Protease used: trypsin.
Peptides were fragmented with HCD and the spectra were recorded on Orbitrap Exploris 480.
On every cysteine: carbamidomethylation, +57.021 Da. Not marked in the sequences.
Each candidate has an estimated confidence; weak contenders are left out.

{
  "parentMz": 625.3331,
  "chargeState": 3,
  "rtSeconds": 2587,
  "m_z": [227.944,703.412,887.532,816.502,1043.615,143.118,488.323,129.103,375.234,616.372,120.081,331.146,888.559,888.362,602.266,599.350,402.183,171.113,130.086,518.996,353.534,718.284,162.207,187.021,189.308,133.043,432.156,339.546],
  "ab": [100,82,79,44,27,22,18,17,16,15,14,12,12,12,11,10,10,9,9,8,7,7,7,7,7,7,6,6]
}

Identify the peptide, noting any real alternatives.
AVCAAETQGVALSQLSLR - 99%

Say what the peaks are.
375.234 = y3; 488.323 = y4; 616.372 = y5; 703.412 = y6; 816.502 = y7; 887.532 = y8; 1043.615 = y10; 171.113 = b2; 331.146 = b3; 402.183 = b4; 602.266 = b6; 599.350 = y5-NH3; 143.118 = a2; 432.156 = CAAE internal; 133.043 = immonium C(cam)

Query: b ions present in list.
b2, b3, b4 and b6.

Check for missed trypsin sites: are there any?
No, none.

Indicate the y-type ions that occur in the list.
y3, y4, y5, y6, y7, y8 and y10.